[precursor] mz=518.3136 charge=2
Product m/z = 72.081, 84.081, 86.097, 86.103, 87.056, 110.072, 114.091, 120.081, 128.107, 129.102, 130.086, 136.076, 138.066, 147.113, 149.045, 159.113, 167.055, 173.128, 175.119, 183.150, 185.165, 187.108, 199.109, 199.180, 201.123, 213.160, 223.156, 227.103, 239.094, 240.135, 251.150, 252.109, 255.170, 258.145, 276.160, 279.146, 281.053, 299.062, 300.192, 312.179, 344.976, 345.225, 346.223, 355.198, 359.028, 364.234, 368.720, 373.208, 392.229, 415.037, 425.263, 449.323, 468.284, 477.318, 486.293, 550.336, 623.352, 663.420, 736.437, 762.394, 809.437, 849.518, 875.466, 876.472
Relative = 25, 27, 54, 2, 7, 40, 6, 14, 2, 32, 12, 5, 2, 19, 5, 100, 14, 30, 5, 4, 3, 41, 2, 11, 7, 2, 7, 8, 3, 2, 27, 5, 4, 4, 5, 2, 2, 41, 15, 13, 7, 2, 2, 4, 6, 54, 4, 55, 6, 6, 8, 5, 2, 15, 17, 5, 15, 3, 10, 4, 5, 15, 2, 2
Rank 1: SVLIHLPEK (almost certain, 99%)
PTMs: none
Formula: C48H82N12O13
Precursor mass error: +0.2 ppm
Bond coverage: 6 of 8
Source protein: Reelin (DPMN_004902, A0A9D4RW06)
Order not fixed by the main ion series: S1-V2, P7-E8
Peak labels: 159.11 = a2; 373.21 = y3; 86.10 = Imm-L/I; 364.23 = int. LIH; 187.11 = b2; 110.07 = Imm-H; 129.10 = y1-H2O; 251.15 = int. IH; 84.08 = Imm-K-NH3; 72.08 = Imm-V; 147.11 = y1; 486.29 = y4; 623.35 = y5; 849.52 = y7; 477.32 = int. LIHL; 300.19 = b3; 312.18 = y5++; 130.09 = y1-NH3; 736.44 = y6; 227.10 = int. PE; 425.26 = y7++; 223.16 = int. IH-CO; 550.34 = b5; 258.15 = y2-H2O; 355.20 = y3-H2O; 368.72 = y6++; 185.17 = int. VL-CO; 663.42 = b6; 199.11 = int. PE-CO; 213.16 = int. VL; 468.28 = y4-H2O

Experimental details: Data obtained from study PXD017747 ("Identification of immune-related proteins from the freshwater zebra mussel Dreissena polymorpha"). This sample is of Dreissena polymorpha origin. Digestion was done with trypsin. Source instrument: Q Exactive HF.